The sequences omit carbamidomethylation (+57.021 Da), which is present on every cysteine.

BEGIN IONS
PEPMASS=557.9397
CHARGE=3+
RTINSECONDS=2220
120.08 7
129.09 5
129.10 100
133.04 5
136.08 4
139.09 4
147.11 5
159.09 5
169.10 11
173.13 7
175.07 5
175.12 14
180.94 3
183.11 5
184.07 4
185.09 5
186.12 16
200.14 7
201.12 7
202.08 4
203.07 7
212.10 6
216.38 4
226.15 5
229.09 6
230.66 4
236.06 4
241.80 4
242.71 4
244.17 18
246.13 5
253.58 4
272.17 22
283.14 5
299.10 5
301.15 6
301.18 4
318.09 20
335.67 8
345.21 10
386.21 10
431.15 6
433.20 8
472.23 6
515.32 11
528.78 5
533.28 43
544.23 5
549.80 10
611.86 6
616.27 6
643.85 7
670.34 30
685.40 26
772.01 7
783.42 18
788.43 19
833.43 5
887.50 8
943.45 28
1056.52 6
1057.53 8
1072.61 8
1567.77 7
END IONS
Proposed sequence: GKDSNNLCLHFNPR (prob. 99%)
Modifications: only the fixed ones | Monoisotopic mass: 1670.7947 Da | Backbone bonds with an ion: 10 of 13 | Termini: one end was not made by the enzyme
Identified fragments:
m/z 120.08: imm(F)
m/z 133.04: imm(C(cam))
m/z 169.10: b2-17
m/z 175.12: y1
m/z 186.12: b2
m/z 272.17: y2
m/z 283.14: b3-18
m/z 301.15: b3
m/z 335.67: y5^2+
m/z 386.21: y3
m/z 431.15: int(DSNN)
m/z 472.23: y7^2+
m/z 528.78: y8^2+
m/z 533.28: y4
m/z 616.27: b6
m/z 670.34: y5
m/z 783.42: y6
m/z 943.45: y7

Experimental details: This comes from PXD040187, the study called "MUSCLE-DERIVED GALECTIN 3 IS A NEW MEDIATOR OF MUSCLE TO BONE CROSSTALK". The sample was sourced from Mus musculus. Digestion of the proteins employed trypsin. Data acquired on Q Exactive.